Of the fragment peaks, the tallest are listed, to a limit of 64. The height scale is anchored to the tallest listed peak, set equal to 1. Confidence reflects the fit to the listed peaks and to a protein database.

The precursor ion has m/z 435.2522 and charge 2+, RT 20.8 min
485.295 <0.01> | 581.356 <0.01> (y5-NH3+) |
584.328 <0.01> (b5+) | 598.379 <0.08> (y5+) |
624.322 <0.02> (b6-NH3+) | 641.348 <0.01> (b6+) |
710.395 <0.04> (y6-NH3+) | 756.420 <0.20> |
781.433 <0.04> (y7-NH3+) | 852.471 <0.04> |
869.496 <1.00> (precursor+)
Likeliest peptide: AAERRGPL
Confidence: fairly high
Other candidates: none found
Modified residues: none | Chemical formula: C36H64N14O11 | Mass error: +2.2 ppm | Explained intensity: 83% | Cleavages seen: 3 of 7 | Species: Homo sapiens | Precursor neutral mass: 868.490 Da

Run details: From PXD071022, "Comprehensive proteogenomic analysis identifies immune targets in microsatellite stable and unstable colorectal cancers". The sample was obtained from Homo sapiens. Experimental condition: material: primary tumor tissue (colon); clinical group: colorectal adenocarcinoma; extract: HLA class I peptides (W6/32 immunoprecipitation). These are peptides measured without any protease digest. Measured on Orbitrap Ascend.